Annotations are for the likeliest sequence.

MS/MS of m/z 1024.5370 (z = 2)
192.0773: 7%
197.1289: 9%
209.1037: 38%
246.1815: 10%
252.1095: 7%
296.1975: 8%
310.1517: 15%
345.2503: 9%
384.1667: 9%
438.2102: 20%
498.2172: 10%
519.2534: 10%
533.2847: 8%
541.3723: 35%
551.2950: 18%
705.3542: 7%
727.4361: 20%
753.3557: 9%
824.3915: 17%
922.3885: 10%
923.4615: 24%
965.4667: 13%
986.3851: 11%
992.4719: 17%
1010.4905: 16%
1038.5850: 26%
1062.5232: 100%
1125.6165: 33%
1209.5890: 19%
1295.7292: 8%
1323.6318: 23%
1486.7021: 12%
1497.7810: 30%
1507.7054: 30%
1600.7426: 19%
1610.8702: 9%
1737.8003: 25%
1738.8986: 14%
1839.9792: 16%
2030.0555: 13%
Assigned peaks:
- int(PV), 197.13
- b2, 209.10
- y2, 246.18
- int(PVV), 296.20
- b3, 310.15
- y3, 345.25
- b5, 438.21
- int(PVDGE), 498.22
- b6-H2O, 533.28
- y5, 541.37
- b6, 551.30
- y7, 727.44
- b8, 753.36
- b9, 824.39
- b10, 923.46
- b11, 1010.49
- y10, 1038.59
- y11, 1125.62
- y13, 1295.73
- y15, 1497.78
- b16, 1507.71
- y16, 1610.87
- y19, 1839.98
Call: AHTGAISDAVSPVDGEPVVVK
How sure: 0.99
Chemical formula: C89H146N24O31
Intensity explained: 57%
Cleavages seen: 12 of 20
Source protein: Streptothricin hydrolase (sttH1, A0ABY3YRW1)
Residues: 87-107
Neutral mass: 2047.059 Da
Stretches of unproven order: A1-H2, G4-A5, S7-D8, P12-D14, G15-E16, P17-V18, V20-K21

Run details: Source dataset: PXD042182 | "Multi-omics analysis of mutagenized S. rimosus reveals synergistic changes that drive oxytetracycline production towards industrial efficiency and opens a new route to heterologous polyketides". Biological source: Streptomyces rimosus subsp. rimosus. Protease for the digest: trypsin. Mass spectrometer: Q Exactive HF. Note that fragments of known charge are reported as if singly charged.